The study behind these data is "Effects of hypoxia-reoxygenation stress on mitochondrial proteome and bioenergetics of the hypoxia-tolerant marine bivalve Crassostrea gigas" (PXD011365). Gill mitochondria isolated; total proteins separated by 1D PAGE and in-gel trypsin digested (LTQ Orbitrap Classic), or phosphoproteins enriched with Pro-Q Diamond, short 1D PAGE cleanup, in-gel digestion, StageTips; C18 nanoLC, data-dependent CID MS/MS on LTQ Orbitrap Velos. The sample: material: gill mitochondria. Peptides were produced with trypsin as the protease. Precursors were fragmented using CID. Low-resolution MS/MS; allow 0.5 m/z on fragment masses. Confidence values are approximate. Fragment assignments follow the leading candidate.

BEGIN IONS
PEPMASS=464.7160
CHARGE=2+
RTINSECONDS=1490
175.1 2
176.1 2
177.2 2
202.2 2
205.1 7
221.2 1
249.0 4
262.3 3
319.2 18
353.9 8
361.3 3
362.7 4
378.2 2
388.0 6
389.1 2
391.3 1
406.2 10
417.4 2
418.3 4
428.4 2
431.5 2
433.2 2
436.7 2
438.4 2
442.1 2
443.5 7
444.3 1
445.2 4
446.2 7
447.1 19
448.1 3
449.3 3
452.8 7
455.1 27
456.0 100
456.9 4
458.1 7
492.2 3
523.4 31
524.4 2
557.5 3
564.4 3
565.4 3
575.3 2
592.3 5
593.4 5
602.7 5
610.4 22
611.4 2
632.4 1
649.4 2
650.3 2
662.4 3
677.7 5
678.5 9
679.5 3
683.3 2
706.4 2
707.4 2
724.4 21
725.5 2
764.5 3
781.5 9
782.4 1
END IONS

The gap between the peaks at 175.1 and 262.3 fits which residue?
The interval measures 87.2 and matches serine (S), residue mass 87.0.

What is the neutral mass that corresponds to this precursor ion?
Mass (neutral) 927.417 Da, computed as (m/z − 1.00728) × 2.

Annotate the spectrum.
175.1 = y1 | 177.2 = a2 | 205.1 = b2 | 262.3 = y2 | 319.2 = y3 or b3 | 353.9 = y7-18^2+ | 362.7 = y7^2+ | 406.2 = b4 | 445.2 = b5-18 | 446.2 = b5-17 | 449.3 = y4-17 | 456.0 = p-18^2+ | 523.4 = y5 | 524.4 = y5 isotope | 610.4 = y6 or b6 | 724.4 = y7 | 725.5 = y7 isotope | 781.5 = y8 | 782.4 = y8 isotope

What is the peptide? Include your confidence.
FGNSGFGSR, 0.99

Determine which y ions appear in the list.
y1, y2, y5, y7 and y8.

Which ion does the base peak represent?
m/z 456.0 = p-18^2+; the whole peptide after loss of water.

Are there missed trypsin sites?
No.